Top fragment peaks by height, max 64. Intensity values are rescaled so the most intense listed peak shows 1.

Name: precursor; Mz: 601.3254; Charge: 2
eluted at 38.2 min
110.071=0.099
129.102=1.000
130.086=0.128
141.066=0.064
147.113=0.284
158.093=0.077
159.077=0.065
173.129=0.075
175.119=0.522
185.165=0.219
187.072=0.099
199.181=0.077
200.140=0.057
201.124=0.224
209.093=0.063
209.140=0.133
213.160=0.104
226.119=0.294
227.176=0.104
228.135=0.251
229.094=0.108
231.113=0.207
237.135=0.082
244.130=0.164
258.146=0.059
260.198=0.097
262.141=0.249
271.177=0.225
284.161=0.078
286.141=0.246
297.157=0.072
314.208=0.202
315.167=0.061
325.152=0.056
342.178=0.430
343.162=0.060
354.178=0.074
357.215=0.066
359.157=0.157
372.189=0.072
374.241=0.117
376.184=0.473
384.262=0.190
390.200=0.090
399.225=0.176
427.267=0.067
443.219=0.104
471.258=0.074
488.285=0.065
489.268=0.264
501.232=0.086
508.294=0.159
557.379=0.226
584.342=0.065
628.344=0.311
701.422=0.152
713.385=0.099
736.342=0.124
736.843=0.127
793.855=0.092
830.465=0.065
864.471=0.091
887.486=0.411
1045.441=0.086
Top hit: ADKGEVLINDK - 0.99
Chemical formula: C51H88N14O19
Error: +1.0 ppm
Share of listed intensity explained: 46%
Bonds covered: 8 of 10
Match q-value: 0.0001
Protein: ABC transporter, ATP-binding protein (HMPREF0397_1264, D5RDH9)
Location: 53-63
Peak assignments:
129.102	y1-H2O
130.086	y1-NH3
147.113	y1
159.077	a2
187.072	b2
244.130	y2-H2O
262.141	y2
286.141	int GEV
297.157	b3-H2O
315.167	b3
343.162	int IND
354.178	b4-H2O
359.157	y3-NH3
372.189	b4
376.184	y3
399.225	int GEVL
471.258	y4-H2O
489.268	y4
501.232	b5
508.294	y9^2
584.342	y5-H2O
701.422	y6
713.385	b7
830.465	y7
887.486	y8

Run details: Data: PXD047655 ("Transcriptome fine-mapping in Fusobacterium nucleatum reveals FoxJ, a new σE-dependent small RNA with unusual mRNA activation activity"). The specimen is from Fusobacterium nucleatum subsp. nucleatum ATCC 23726. Digestion protease: trypsin. Instrument: Orbitrap Fusion (fragmentation by HCD).